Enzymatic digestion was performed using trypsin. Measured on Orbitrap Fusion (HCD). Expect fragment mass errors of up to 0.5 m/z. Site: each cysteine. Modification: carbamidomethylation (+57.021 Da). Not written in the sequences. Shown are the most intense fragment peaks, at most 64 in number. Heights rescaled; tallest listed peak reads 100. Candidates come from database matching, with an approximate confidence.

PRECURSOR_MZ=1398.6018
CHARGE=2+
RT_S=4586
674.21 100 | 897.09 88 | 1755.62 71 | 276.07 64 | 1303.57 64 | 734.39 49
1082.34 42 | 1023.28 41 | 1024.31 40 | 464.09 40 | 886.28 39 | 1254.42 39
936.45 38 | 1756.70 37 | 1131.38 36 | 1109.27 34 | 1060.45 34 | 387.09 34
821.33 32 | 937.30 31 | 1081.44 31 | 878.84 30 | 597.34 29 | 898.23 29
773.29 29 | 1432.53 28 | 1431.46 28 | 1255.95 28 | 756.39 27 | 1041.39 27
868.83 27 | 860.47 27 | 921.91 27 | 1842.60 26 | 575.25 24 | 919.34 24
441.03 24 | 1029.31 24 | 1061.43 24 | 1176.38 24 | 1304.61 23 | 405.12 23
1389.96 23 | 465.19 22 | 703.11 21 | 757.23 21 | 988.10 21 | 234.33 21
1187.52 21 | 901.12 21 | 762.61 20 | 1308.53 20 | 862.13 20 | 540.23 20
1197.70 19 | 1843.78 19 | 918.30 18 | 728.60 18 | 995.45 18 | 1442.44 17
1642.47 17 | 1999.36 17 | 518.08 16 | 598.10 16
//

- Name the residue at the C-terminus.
  The residue is lysine (K).

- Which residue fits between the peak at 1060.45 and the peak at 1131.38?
  The spacing of 70.93 matches alanine (A), whose residue mass is 71.04.

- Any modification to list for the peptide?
  No.

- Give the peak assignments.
  y2 at 276.07, y3 at 405.12, y4 at 518.08, y6 at 734.39, y7 at 897.09, y8 at 1060.45, y9 at 1131.38, y11 at 1303.57, y12 at 1431.46, y15 at 1755.62, y15++ at 878.84, y16 at 1842.60, y16++ at 921.91, y19++ at 1082.34, y21++ at 1176.38, y23++ at 1255.95, b11 at 1041.39, b9-H2O at 773.29, b10-H2O at 936.45, b11-H2O at 1023.28, y7 13C at 898.23, y8 13C at 1061.43, y11 13C at 1304.61, y12 13C at 1432.53, y15 13C at 1756.70, y16 13C at 1843.78

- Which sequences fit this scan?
  GDNTGGMGTYSPNLQGDAYYSEIEEK
Certainty: almost certain

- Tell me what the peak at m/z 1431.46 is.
  For m/z 1431.46, the assignment is y12: the last 12 residues (QGDAYYSEIEEK), charge 1+.

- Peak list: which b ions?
  b11.